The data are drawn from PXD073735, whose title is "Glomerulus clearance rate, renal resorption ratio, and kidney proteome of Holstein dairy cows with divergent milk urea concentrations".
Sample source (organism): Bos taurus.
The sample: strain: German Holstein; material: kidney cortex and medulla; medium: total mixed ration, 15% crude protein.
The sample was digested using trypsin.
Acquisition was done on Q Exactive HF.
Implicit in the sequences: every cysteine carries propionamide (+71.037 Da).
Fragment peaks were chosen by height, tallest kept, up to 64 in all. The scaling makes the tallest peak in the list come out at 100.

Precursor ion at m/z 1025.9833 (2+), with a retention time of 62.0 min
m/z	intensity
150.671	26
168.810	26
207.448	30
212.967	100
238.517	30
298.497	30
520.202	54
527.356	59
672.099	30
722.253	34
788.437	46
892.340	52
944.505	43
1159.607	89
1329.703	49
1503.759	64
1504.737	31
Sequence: DPDGYCGLGGTGVSCPLGIK (90%)
Chemical formula: C87H139N23O30S2; Calculated monoisotopic mass: 2049.9500 Da; Precursor mass error: +1.0 ppm; Explained intensity: 55%; Backbone bonds with an ion: 6 of 19; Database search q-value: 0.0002; Precursor neutral mass: 2049.952 Da
Marked peaks: 527.356 y5, 722.253 b6, 788.437 y7, 892.340 b8, 944.505 y9, 1159.607 y12, 1329.703 y14, 1503.759 y15